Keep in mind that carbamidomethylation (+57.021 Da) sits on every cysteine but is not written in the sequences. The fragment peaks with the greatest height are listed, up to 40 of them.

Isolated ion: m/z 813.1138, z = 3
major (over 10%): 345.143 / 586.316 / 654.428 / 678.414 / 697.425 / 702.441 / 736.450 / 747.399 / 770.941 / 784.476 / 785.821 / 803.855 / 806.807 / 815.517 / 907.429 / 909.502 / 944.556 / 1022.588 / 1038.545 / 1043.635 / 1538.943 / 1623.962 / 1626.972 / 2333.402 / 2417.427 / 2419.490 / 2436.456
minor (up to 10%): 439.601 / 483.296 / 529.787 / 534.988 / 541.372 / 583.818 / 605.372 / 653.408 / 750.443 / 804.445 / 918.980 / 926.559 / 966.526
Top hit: [+43.0058]-AIEIKVPDIGADEVEITEILVK
How sure: 0.30
Observed mass: 2436.320 Da
Assigned peaks:
b6	697.43
y6	702.44
b14 2+	747.40
y7	815.52
b8	909.50
b17 2+	918.98
y8-H2O	926.56
y8	944.56
b9	1022.59
y9	1043.64

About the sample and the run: Species in the dataset: Saccharomyces cerevisiae and Escherichia coli str. K-12 substr. W3110. Conditions of this sample: extract: newly synthesised protein eluate (amino acid-blocked streptavidin beads). Cleavage enzyme: trypsin. The instrument in this experiment was Bruker Daltonics timsTOF series.